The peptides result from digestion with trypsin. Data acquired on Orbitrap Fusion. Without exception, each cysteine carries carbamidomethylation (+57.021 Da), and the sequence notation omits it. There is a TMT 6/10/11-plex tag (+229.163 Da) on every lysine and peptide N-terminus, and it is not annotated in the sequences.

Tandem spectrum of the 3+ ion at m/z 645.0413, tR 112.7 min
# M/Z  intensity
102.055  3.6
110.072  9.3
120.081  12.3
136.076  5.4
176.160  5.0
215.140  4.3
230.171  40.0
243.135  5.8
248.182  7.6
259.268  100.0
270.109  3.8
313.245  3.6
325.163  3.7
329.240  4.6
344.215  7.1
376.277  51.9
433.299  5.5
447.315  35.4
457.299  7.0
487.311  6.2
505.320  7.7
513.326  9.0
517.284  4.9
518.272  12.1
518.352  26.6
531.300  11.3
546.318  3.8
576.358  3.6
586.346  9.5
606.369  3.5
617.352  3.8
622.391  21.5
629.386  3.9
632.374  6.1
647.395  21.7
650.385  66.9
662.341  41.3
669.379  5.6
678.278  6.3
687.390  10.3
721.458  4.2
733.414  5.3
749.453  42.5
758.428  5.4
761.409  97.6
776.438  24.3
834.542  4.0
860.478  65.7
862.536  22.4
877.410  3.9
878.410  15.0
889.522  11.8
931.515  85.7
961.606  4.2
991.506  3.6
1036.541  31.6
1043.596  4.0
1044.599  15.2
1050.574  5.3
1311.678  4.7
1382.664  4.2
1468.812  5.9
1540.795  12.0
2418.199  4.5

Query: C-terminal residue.
Lysine [K].

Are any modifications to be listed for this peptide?
No, there is none to report.

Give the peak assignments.
376.277 y1+
447.315 y2+
518.352 y3+
647.395 y4+
776.438 y5+
889.522 y6+
531.300 b3+
662.341 b4+
761.409 b5+
860.478 b6+
931.515 b7+
1044.599 b8+
629.386 y4-H2O+
758.428 y5-H2O+
733.414 a5+
215.140 internal IE-CO
243.135 internal IE
102.055 immonium E
230.171 intact tag

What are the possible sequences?
TAEMVVAIIEEAAK, probability 99%